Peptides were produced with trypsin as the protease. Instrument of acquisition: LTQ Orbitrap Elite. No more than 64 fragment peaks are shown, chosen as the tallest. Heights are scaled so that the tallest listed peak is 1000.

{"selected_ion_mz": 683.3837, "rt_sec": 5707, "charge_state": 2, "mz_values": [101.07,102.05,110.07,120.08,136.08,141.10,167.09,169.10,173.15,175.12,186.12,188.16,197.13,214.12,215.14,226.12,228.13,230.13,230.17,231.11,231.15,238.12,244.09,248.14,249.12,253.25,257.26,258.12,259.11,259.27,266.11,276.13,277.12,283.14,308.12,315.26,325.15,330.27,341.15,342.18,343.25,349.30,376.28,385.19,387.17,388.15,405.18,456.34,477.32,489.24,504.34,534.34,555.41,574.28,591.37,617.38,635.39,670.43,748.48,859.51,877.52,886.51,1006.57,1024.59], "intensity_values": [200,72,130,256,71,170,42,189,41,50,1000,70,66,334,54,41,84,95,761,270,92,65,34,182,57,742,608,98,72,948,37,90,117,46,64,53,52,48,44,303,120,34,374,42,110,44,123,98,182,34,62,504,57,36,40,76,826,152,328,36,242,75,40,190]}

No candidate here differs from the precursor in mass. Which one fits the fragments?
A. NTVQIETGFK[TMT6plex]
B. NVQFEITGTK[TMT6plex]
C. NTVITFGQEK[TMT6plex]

B; NVQFEITGTK[TMT6plex]. Series b and y, matched ions: 1 for A, 10 for B and 1 for C.

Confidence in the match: secure, 99%
Ion assignments:
* 101.07 = imm Q
* 102.05 = imm E
* 120.08 = imm F
* 186.12 = a(2)
* 197.13 = int IT-H2O
* 214.12 = b(2)
* 215.14 = int IT
* 228.13 = int VQ
* 230.17 = intact tag
* 248.14 = int QF-CO
* 249.12 = int FE-CO
* 259.11 = int FE-H2O
* 276.13 = int QF
* 277.12 = int FE
* 325.15 = b(3)-NH3
* 342.18 = b(3)
* 376.28 = y(1)
* 387.17 = int QFE-H2O
* 405.18 = int QFE
* 477.32 = y(2)
* 489.24 = b(4)
* 534.34 = y(3)
* 617.38 = y(4)-H2O
* 635.39 = y(4)
* 748.48 = y(5)
* 859.51 = y(6)-H2O
* 877.52 = y(6)
* 1006.57 = y(7)-H2O
* 1024.59 = y(7)